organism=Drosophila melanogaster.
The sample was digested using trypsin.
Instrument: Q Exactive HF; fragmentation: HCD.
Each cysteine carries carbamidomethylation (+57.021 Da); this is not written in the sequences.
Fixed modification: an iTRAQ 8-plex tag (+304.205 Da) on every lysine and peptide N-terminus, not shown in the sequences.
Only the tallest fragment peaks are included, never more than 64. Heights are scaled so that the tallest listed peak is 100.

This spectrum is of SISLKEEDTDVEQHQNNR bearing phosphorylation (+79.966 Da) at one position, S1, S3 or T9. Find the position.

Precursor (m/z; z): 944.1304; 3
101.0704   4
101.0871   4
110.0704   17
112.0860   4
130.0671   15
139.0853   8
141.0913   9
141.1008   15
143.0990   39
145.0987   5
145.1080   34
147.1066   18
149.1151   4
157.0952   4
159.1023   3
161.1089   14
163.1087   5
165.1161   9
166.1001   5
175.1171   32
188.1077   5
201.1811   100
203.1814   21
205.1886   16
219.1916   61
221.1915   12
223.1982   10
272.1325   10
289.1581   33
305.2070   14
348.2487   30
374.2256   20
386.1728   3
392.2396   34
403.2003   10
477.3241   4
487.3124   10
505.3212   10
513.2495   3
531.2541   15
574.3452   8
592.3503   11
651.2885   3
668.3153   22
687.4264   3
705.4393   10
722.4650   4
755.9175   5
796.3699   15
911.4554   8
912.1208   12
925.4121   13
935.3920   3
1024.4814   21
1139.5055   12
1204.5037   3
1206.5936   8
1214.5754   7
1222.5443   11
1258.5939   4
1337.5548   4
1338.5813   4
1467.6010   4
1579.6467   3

The modification sits at T9, so the peptide is SISLKEEDT(+79.97)DVEQHQNNR. Evidence: b(3) at 592.3503, b(4) at 705.4393 and b(8)²⁺ at 755.9175. Fits T9. Does not fit S3. Fits T9, not S1: b(1) at 392.2396, b(2) at 505.3212 and b(3) at 592.3503.

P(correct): 0.99
Matched peaks: y(1) 175.1171, y(2) 289.1581, y(3) 403.2003, y(4) 531.2541, y(5) 668.3153, y(6) 796.3699, y(7) 925.4121, y(8) 1024.4814, y(9) 1139.5055, b(1) 392.2396, b(2) 505.3212, b(3) 592.3503, b(4) 705.4393, b(8)²⁺ 755.9175, b(15)²⁺ 1214.5754, y(2)-NH3 272.1325, y(3)-NH3 386.1728, y(4)-H2O 513.2495, y(5)-NH3 651.2885, y(10)-H3PO4 1222.5443, y(11)-H3PO4 1337.5548, b(2)-H2O 487.3124, b(3)-H2O 574.3452, b(4)-H2O 687.4264, a(2) 477.3241, precursor-H3PO4³⁺ 911.4554, Imm-Q 101.0704, Imm-H 110.0704, Imm-R-NH3 112.0860, whole tag 305.2070